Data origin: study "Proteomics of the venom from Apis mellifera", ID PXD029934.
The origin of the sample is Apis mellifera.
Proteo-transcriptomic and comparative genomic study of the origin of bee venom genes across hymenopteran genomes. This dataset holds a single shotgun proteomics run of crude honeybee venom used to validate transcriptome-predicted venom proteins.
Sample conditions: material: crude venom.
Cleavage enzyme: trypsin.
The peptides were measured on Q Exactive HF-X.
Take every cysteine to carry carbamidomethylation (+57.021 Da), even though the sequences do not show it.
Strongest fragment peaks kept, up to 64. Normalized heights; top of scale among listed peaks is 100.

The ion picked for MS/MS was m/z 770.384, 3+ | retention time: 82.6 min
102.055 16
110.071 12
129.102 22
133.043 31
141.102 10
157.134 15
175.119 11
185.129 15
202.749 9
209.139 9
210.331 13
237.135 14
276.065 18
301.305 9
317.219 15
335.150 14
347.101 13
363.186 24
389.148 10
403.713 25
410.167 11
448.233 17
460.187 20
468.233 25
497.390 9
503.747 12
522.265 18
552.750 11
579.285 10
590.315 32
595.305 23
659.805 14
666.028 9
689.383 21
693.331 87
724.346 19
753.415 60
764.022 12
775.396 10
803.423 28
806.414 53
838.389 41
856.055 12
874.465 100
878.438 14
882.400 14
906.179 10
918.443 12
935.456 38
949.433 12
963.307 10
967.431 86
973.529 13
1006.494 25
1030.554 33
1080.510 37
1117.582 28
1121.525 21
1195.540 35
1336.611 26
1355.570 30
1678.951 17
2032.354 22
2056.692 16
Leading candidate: HVGDLGNIEADASGVANVNITDK [0.99]
Modifications: none; Molecular formula: C96H157N29O37; Explained intensity: 50%; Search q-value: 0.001; Measured neutral mass: 2308.130 Da; Order not fixed by the main ion series: H1-V2, G3-L5, N19-I20, T21-K23
Assigned peaks: 874.465 y8, 693.331 b7, 806.414 b8, 935.456 b9, 1030.554 y10, 590.315 y5, 803.423 y7, 1117.582 y11, 1336.611 b14, 468.233 b9++, 1006.494 b10, 403.713 b8++, 363.186 y3, 129.102 y1-H2O, 689.383 y6, 1121.525 b11, 522.265 b5, 102.055 imm. E, 659.805 b14-H2O++, 237.135 b2, 973.529 y9, 918.443 b9-NH3, 503.747 b10++, 110.071 imm. H, 552.750 b11-NH3++, 579.285 b6, 209.139 a2